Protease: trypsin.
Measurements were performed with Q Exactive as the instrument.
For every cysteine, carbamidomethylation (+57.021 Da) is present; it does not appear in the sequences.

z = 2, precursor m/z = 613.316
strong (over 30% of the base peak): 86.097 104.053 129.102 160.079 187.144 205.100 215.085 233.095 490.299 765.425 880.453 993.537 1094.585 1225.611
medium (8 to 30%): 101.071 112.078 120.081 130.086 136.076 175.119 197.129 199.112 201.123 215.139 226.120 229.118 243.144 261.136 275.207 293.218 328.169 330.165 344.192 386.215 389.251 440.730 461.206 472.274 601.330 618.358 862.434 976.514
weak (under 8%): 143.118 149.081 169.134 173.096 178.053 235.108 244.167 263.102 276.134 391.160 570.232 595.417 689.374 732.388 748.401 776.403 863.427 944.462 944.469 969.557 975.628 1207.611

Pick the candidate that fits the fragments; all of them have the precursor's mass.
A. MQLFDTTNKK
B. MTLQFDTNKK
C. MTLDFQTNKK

C.

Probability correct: 99%
Assigned peaks:
mz,ion
275.207,y2
389.251,y3
490.299,y4
618.358,y5
765.425,y6
880.453,y7
440.730,y7^2
993.537,y8
1094.585,y9
233.095,b2
461.206,b4
129.102,y1-H2O
130.086,y1-NH3
601.330,y5-NH3
748.401,y6-NH3
862.434,y7-H2O
863.427,y7-NH3
976.514,y8-NH3
215.085,b2-H2O
328.169,b3-H2O
205.100,a2
187.144,int. TL-CO
197.129,int. TL-H2O
201.123,int. LD-CO
215.139,int. TL
229.118,int. LD
235.108,int. DF-CO
243.144,int. NK
263.102,int. DF
276.134,int. FQ
330.165,int. TLD
344.192,int. TNK
391.160,int. DFQ
86.097,Imm-L/I
101.071,Imm-Q
104.053,Imm-M
120.081,Imm-F